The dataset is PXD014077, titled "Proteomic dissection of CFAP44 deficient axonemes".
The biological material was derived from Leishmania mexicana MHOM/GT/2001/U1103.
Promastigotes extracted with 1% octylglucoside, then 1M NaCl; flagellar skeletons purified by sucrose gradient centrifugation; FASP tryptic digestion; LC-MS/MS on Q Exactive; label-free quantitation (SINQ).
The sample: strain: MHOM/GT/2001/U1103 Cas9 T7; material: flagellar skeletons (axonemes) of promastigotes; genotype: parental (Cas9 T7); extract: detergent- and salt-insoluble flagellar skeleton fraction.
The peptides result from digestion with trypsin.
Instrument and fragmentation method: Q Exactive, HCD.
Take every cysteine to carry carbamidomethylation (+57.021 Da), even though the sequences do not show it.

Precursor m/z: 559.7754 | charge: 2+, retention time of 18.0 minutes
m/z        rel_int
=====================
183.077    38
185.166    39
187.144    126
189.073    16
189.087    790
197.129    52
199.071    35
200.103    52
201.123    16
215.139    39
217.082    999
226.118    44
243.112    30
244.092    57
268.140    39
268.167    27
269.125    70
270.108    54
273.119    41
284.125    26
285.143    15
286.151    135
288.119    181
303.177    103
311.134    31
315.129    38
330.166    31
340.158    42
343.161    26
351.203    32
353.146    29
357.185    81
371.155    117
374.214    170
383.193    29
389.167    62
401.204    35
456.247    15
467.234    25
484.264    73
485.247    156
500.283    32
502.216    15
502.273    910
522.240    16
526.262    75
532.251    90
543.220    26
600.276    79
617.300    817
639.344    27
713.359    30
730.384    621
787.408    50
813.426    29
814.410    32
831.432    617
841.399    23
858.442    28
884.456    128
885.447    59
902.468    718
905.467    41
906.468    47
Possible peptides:
* SEATLDQAQR (very strong)
PTMs: none
Chemical formula: C44H75N15O19
Theoretical neutral mass: 1117.5364 Da
Error: -0.1 ppm
Backbone bonds with an ion: 7 of 9
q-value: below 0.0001
From protein: EF-hand domain-containing protein (LMXM_09_0100, E9AML1)
Protein positions: 275-284
Measured neutral mass: 1117.536 Da
Order taken from the database: S1-E2, Q9-R10
Assignments:
internal-TL-CO 187.144
a2 189.087
internal-TL-H2O 197.129
b2-H2O 199.071
internal-QA 200.103
internal-TL 215.139
b2 217.082
internal-DQ 244.092
b3-H2O 270.108
y2-NH3 286.151
b3 288.119
y2 303.177
internal-DQA 315.129
internal-TLD 330.166
y3-NH3 357.185
b4-H2O 371.155
y3 374.214
b4 389.167
internal-ATLD 401.204
y4-H2O 484.264
y4-NH3 485.247
y4 502.273
y5-NH3 600.276
y5 617.300
y6-NH3 713.359
y6 730.384
y7-H2O 813.426
y7-NH3 814.410
y7 831.432
y8-H2O 884.456
y8-NH3 885.447
y8 902.468